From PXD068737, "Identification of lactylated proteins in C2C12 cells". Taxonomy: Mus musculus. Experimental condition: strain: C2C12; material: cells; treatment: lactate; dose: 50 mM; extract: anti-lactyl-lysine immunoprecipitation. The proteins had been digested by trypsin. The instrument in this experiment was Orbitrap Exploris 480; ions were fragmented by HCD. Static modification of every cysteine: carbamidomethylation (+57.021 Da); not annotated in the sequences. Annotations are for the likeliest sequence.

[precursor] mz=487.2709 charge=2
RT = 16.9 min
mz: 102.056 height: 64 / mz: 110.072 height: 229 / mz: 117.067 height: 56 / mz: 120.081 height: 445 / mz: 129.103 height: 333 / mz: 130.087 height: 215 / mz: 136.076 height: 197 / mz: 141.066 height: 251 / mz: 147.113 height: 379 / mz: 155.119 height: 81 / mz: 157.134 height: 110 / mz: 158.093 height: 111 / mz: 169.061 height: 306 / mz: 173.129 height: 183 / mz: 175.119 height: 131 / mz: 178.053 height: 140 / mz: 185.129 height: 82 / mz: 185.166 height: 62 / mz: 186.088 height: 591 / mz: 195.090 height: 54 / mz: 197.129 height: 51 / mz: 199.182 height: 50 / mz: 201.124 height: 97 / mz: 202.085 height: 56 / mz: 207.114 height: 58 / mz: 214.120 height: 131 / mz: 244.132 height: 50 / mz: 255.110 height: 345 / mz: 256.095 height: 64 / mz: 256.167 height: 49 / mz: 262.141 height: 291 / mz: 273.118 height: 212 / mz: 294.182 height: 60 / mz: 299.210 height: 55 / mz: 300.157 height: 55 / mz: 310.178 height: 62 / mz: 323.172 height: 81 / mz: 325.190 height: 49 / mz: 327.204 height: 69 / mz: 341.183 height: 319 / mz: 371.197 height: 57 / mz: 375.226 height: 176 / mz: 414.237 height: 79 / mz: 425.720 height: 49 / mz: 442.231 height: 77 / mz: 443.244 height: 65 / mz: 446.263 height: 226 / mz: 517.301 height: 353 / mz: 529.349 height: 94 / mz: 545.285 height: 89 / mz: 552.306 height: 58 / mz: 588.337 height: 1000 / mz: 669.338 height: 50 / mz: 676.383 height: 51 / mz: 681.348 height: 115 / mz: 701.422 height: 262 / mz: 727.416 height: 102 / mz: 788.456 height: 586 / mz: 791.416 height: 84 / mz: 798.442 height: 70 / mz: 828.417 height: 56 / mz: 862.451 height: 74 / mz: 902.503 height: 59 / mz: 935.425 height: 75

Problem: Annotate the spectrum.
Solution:
147.113	y1 +K
262.141	y2 +D
375.226	y3 +L
446.263	y4 +A
517.301	y5 +A
588.337	y6 +A
701.422	y7 +L
788.456	y8 +S
902.503	y9 +N
186.088	b2 +AN
273.118	b3 +S
129.103	y1-H2O
130.087	y1-NH3
244.132	y2-H2O
443.244	y9-NH3++
169.061	b2-NH3
255.110	b3-H2O
256.095	b3-NH3
158.093	a2
173.129	internal-SL-CO
201.124	internal-SL
202.085	internal-NS
214.120	internal-AAA
256.167	internal-LAA
327.204	internal-LAAA
371.197	internal-AALD

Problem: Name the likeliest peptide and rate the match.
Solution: ANSLAAALDK (prob. 0.99)
Probable co-eluting peptide: LADM[Oxidation]GIAIR/2 at m/z 488.27, with y1 175.119, b2 185.129, b3 300.157, y5 529.349, y6 676.383, y7 791.416, y8 862.451